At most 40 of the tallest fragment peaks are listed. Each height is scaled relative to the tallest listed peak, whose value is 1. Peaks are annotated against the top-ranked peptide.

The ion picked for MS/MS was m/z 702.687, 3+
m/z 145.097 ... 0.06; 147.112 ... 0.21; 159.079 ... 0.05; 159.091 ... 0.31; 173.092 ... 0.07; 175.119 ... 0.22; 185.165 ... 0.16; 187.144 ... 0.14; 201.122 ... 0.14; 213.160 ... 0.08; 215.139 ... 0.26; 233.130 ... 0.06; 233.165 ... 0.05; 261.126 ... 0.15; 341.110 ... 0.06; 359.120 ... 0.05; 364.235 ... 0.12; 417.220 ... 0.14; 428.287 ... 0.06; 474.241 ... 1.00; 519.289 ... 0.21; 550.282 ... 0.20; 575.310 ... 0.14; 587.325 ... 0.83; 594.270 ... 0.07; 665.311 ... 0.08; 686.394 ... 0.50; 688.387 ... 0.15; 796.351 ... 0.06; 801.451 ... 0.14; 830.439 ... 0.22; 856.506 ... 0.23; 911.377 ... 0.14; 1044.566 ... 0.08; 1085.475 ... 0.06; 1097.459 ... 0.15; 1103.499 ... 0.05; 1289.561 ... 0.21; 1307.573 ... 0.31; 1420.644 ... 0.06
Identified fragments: y(1) +R at 175.119 | y(4) +GAN at 417.220 | y(5) +G at 474.241 | y(6) +I at 587.325 | y(7) +V at 686.394 | y(9) +GI at 856.506 | b(11) at 1307.573 | b(12) +I at 1420.644 | b(9)-H2O at 1085.475 | b(11)-H2O at 1289.561 | a(2) at 215.139 | int. IV-CO at 185.165 | int. IV at 213.160
First choice: ELMEFHSQTFGIVIGGANR (90%)
Modified residues: none; Cleavages seen: 7 of 18; From protein: ATP-dependent RNA helicase HAS1 (HAS1, Q03532); Location: 136-154; Order not fixed by the main ion series: E1-F10, G16-N18

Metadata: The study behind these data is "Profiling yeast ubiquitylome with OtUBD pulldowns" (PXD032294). Sample from Saccharomyces cerevisiae. Experimental condition: material: whole cell lysate, affinity pulldown eluate; medium: YPD; time: mid-exponential phase. Proteins were subjected to digestion with trypsin. The mass spectrometer was Q Exactive.